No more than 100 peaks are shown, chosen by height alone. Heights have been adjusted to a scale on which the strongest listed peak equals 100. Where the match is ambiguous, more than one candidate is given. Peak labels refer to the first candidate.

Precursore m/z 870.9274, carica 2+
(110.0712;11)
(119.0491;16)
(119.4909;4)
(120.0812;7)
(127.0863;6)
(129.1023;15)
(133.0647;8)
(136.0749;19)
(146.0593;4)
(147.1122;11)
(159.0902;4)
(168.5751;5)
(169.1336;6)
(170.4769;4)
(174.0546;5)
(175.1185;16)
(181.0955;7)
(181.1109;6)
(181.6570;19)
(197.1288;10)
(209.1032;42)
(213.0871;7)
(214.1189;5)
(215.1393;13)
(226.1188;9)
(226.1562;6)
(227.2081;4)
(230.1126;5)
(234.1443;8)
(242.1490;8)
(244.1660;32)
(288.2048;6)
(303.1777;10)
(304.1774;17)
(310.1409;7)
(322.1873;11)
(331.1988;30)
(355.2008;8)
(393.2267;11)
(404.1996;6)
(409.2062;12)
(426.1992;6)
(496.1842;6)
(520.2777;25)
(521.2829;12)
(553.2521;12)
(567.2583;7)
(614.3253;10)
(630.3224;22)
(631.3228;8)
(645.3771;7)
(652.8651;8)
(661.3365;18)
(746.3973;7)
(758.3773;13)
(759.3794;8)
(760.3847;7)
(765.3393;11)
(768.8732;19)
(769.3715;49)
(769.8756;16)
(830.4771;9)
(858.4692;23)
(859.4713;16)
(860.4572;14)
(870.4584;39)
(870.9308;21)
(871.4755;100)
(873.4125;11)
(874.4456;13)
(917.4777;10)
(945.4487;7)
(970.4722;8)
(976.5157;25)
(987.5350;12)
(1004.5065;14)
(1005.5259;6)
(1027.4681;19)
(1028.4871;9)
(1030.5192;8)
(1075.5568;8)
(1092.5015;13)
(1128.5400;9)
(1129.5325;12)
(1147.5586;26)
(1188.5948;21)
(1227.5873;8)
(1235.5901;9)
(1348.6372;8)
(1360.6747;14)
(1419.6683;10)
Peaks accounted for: 110.07 is imm H; 129.10 is y1-H2O; 136.07 is imm Y; 147.11 is y1; 181.11 is a2; 209.10 is b2; 226.16 is y2-H2O; 244.17 is y2; 304.18 is b3-H2O; 310.14 is internal PDP; 322.19 is b3; 355.20 is y3-H2O; 393.23 is b4; 409.21 is internal PDPV; 553.25 is b5; 758.38 is y13-NH3 2+; 765.34 is b7; 870.93 is p 2+; 976.52 is y8; 1092.50 is b10; 1188.59 is y10; 1348.64 is y11; 1419.67 is y12
Peptide call: HAIAC[Carbamidomethyl]PDPVMYLEPK
P(correct): 99%
PTMs: carbamidomethylation on C5
Molecular formula: C78H121N19O22S2
Precursor mass error: +1.6 ppm
Bonds covered: 8 of 14
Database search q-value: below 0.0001
Source protein: 3-methyl-2-oxobutanoate dehydrogenase subunit beta (bkdB, P9WIS1)
Location: 182-196
Organism: Mycobacterium tuberculosis
Observed mass: 1739.840 Da
Order taken from the database: H1-A2, P6-D7, P8-M10, Y11-E13

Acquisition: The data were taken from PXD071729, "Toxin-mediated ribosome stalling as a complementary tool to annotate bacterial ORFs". The sample analysed here came from Mycobacterium tuberculosis H37Rv. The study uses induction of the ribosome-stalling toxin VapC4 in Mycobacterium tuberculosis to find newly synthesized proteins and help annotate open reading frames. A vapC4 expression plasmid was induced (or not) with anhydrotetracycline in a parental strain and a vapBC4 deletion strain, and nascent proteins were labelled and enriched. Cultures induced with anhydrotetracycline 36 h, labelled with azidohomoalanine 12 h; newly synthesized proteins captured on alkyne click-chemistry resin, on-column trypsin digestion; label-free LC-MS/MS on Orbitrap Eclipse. The proteins had been digested by trypsin. The data come from Orbitrap Eclipse.